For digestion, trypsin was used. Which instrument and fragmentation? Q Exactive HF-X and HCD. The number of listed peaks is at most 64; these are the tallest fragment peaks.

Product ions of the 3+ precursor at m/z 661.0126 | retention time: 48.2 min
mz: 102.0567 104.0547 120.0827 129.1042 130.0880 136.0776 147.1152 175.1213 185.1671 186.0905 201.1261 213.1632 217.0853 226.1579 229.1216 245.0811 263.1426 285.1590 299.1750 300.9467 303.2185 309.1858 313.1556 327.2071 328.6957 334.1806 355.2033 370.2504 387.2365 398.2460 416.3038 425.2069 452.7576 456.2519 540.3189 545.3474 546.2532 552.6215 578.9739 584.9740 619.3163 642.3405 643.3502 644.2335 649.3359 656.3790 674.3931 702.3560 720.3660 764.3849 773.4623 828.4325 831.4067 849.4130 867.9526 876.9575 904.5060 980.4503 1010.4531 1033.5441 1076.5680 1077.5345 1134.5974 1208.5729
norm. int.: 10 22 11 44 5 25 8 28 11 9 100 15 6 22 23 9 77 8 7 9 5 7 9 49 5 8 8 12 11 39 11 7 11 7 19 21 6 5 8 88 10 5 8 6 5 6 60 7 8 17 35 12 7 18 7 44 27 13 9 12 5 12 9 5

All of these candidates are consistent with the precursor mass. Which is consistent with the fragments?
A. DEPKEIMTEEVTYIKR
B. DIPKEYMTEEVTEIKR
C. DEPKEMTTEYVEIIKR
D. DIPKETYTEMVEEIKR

Choose D, DIPKETYTEMVEEIKR.

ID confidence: 99%
Peak assignments: a2 = 201.1261; y14+++ = 584.9740; y5 = 674.3931; y14++ = 876.9575; y6 = 773.4623; y1 = 175.1213; y7 = 904.5060; imm(Y) = 136.0776; b2 = 229.1216; imm(M) = 104.0547; internal PK = 226.1579; y4 = 545.3474; y12++ = 764.3849; b9 = 1077.5345; y13++ = 828.4325; y8 = 1033.5441; y7++ = 452.7576; y6++ = 387.2365; y3 = 416.3038; internal PKETY = 619.3163; imm(E) = 102.0567; y9 = 1134.5974; internal PKE = 355.2033; internal PKETYT = 720.3660; y14-H2O++ = 867.9526; internal PKET = 456.2519; y5-H2O = 656.3790; y10++ = 649.3359; y5-H2O++ = 328.6957; y13+++ = 552.6215; b10 = 1208.5729; y2 = 303.2185